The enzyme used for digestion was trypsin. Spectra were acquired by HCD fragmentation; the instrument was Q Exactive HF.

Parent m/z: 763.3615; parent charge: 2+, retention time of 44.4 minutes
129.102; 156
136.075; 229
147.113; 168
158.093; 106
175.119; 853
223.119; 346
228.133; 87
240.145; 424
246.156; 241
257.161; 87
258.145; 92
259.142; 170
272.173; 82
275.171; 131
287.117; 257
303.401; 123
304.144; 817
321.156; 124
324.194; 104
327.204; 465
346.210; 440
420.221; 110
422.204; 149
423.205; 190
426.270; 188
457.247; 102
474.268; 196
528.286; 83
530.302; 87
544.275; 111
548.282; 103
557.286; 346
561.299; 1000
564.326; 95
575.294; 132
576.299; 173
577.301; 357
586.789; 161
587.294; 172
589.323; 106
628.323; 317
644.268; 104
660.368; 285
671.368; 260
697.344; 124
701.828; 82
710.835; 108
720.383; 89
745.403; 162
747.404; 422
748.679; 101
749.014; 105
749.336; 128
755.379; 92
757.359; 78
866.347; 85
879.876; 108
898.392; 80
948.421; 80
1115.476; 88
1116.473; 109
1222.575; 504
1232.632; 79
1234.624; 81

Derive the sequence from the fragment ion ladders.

Given a precursor m/z of 763.3615 and a charge of 2+, the neutral mass equals 1524.708 Da.

For the y series, read from the C-terminus and start from water plus a proton (19.018):
y1 147.113: +128.095 = K
y2 275.171: +128.058 = Q
y3 346.210: +71.039 = A
y4 474.268: +128.058 = Q
y5 561.299: +87.031 = S
y6 660.368: +99.069 = V
y7 747.404: +87.036 = S
y8 898.392: +150.988 = C(+47.98)
y 1222.575: +324.183 = a gap, not read here
Difference between MH+ and the last y ion: 303.14 = a gap that fits M(+15.99) + R (order open)

The b series goes from the N-terminus, and its starting value is a proton (1.007):
b2 304.144: +303.137 = a gap that fits M(+15.99) + R (order open)
b 557.286: +253.142 = a gap that fits P + R (order open)
b 628.323: +71.037 = A
b 866.347: +238.024 = a gap, not read here

So far the sequence reads <gap 303.137><gap 253.142>AC(+47.98)SVSQAQK, with masses in place of the unread parts.

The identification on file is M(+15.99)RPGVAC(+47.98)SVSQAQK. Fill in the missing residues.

M(+15.99)R weighs 303.137, for the gap of 303.137.
PGV weighs 253.143, for the gap of 253.142.
Its calculated mass is 1524.702 Da, and the precursor gives 1524.708.

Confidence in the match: 90%
Ions assigned: 129.102 = y1-H2O, 147.113 = y1, 228.133 = GVA internal, 240.145 = b2-CH4SO, 257.161 = y2-H2O, 258.145 = y2-NH3, 275.171 = y2, 287.117 = b2-NH3, 304.144 = b2, 346.210 = y3, 474.268 = y4, 544.275 = y5-NH3, 557.286 = b5, 561.299 = y5, 564.326 = b6-CH4SO, 628.323 = b6, 660.368 = y6, 747.404 = y7, 866.347 = b8, 898.392 = y8, 1222.575 = y12